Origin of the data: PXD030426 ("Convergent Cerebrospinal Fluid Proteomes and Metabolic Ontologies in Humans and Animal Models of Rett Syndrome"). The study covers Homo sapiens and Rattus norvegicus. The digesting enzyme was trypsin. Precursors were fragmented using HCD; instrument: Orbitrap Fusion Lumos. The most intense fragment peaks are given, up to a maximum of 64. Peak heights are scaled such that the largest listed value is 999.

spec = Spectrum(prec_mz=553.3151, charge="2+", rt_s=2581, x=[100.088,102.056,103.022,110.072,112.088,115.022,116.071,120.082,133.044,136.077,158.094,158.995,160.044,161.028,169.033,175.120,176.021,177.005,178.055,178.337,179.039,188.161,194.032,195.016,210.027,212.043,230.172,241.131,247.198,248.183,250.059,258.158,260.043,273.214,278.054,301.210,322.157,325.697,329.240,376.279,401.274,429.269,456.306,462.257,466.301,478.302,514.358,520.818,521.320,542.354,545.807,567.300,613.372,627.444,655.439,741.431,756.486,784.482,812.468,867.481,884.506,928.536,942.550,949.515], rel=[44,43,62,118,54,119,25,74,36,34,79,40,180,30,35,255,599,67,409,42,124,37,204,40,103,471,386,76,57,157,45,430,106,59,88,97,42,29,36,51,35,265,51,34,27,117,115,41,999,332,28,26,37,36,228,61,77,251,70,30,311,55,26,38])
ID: [TMT6plex]-AQILEM[Oxidation]R, low; or [TMT6plex]-AQLLEM[Oxidation]R, low
I/L variants: identical fragment masses.
Neutral mass: 1104.616 Da
Ion assignments, assuming the first:
521.320 → parent-CH4SO(2+)
258.158 → y2-CH4SO
230.172 → cleaved tag
542.354 → b3
429.269 → b2
175.120 → y1
784.482 → b5
655.439 → b4
514.358 → a3
301.210 → b1
158.094 → y1-NH3
756.486 → a5
741.431 → y6-CH4SO
273.214 → a1
112.088 → imm(R-NH3)
102.056 → imm(E)
322.157 → y2
613.372 → y5-CH4SO
627.444 → a4
401.274 → a2